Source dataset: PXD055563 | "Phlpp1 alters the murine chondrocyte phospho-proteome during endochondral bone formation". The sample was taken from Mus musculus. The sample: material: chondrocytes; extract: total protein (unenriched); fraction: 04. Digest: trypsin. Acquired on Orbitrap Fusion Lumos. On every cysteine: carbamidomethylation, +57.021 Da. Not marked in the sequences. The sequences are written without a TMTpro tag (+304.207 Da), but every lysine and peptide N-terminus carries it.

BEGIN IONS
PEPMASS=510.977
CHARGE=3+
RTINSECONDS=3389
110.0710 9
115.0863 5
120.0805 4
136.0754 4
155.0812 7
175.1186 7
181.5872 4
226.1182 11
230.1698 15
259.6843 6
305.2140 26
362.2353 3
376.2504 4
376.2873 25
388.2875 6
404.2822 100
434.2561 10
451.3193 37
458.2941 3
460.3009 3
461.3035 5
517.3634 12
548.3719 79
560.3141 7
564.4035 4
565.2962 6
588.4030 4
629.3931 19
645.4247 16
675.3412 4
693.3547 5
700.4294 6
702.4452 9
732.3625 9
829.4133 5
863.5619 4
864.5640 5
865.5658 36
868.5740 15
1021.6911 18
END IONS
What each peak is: 451.3193: y(1)+ +K, 548.3719: y(2)+ +P, 645.4247: y(3)+ +P, 702.4452: y(4)+ +G, 404.2822: b(1)+ +V, 629.3931: b(3)+ +PQ, 700.4294: b(4)+ +A, 376.2873: a(1)+, 155.0812: internal GP, 226.1182: internal PQ, 305.2140: whole tag
Hits:
#1 VPQAEGPPK (99%)
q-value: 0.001
Protein: Protein scribble homolog (Scrib, Q80U72)
Protein positions: 1378-1386
Protein's organism: Mus musculus
Observed mass: 1529.909 Da
Stretches of unproven order: P2-Q3